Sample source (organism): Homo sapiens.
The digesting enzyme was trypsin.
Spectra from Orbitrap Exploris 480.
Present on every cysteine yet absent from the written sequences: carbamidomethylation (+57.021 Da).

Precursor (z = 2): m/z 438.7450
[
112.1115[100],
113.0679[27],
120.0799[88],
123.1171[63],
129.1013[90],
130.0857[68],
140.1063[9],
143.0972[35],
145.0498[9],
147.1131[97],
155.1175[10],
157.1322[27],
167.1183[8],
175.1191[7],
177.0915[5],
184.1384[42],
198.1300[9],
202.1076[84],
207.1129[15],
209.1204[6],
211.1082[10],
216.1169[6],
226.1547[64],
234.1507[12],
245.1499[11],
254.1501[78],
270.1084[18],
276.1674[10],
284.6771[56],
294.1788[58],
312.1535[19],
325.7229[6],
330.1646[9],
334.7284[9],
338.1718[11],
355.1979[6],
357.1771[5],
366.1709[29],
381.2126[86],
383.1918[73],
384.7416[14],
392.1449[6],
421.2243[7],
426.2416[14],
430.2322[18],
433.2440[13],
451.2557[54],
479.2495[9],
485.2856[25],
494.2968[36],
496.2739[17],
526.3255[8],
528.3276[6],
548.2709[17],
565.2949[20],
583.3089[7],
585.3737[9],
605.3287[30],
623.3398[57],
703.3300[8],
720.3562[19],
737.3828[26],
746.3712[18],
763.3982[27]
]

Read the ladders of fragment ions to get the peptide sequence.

With m/z 438.7450 and charge 2+, the precursor has a neutral mass of 875.475 Da.

y series, read from the C-terminus, starting from water plus a proton (19.018):
y1 147.1131: +128.0953 = K
y2 294.1788: +147.0657 = F
y3 381.2126: +87.0338 = S
y4 494.2968: +113.0842 = L/I
y5 623.3398: +129.0430 = E
y6 737.3828: +114.0430 = N
Difference between MH+ and the last y ion: 139.10 = L/I with the terminal +26.02

b ladder as read from the N-terminus, with a proton (1.007) as the base:
b1 140.1063: +139.0990 = L/I with the terminal +26.02
b2 254.1501: +114.0438 = N
b3 383.1918: +129.0417 = E
b4 496.2739: +113.0821 = L/I
b5 583.3089: +87.0350 = S
Interval from the last b ion to the full peptide (MH+ less H2O): 275.16 = possibly F + K (order not shown)

Peptide match (+26.02)-LNELSFK; calc. mass 875.475 Da. The steps do not tell L from I, so the letters chosen there are not shown by the ladders.

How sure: 0.85
Fragment ions:
147.1131	y1
294.1788	y2
381.2126	y3
494.2968	y4
623.3398	y5
737.3828	y6
140.1063	b1
254.1501	b2
383.1918	b3
496.2739	b4
583.3089	b5
129.1013	y1-H2O
130.0857	y1-NH3
605.3287	y5-H2O
720.3562	y6-NH3
479.2495	b4-NH3
565.2949	b5-H2O
112.1115	a1
226.1547	a2
355.1979	a3
430.2322	prec-NH3²⁺
312.1535	int. ELS-H2O
330.1646	int. ELS
357.1771	int. NEL
120.0799	immonium F